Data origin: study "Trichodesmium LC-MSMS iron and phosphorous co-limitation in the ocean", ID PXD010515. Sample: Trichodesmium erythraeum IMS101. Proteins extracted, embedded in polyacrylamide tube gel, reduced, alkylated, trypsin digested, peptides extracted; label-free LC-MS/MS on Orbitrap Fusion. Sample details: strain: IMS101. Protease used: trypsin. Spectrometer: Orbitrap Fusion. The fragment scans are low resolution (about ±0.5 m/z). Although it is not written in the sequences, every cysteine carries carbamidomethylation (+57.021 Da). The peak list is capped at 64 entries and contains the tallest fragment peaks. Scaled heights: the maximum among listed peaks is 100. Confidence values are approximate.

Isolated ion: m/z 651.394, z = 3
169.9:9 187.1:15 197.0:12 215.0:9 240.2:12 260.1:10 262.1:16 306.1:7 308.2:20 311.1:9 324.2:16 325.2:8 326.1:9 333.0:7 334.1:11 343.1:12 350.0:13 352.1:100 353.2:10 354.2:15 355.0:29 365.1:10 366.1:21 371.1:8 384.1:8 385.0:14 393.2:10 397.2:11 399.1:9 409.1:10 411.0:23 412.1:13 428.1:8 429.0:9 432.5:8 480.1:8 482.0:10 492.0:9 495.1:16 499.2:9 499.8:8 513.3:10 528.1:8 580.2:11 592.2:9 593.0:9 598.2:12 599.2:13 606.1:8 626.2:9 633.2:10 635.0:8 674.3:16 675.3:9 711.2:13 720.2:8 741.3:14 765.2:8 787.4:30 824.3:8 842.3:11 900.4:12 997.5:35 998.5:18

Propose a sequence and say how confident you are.
#1 TLGAIGIDTIPLLVDSLLK (prob. 0.99)

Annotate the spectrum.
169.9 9 ?
187.1 15 a(2) or y(3)++
197.0 12 b(2)-H2O
215.0 9 b(2)
240.2 12 ?
260.1 10 y(2)
262.1 16 ?
306.1 7 ?
308.2 20 ?
311.1 9 ?
324.2 16 ?
325.2 8 ?
326.1 9 ?
333.0 7 ?
334.1 11 ?
343.1 12 b(4)
350.0 13 ?
352.1 100 ?
353.2 10 ?
354.2 15 ?
355.0 29 ?
365.1 10 ?
366.1 21 ?
371.1 8 ?
384.1 8 ?
385.0 14 ?
393.2 10 ?
397.2 11 ?
399.1 9 ?
409.1 10 ?
411.0 23 ?
412.1 13 ?
428.1 8 ?
429.0 9 ?
432.5 8 ?
480.1 8 ?
482.0 10 ?
492.0 9 ?
495.1 16 b(6)-H2O
499.2 9 y(9)++
499.8 8 ?
513.3 10 b(6)
528.1 8 ?
580.2 11 ?
592.2 9 ?
593.0 9 ?
598.2 12 ?
599.2 13 ?
606.1 8 y(11)++
626.2 9 b(7)
633.2 10 ?
635.0 8 ?
674.3 16 y(6)
675.3 9 y(6) 13C
711.2 13 ?
720.2 8 y(13)++
741.3 14 b(8)
765.2 8 ?
787.4 30 y(7)
824.3 8 b(9)-H2O
842.3 11 b(9)
900.4 12 y(8)
997.5 35 y(9)
998.5 18 y(9) 13C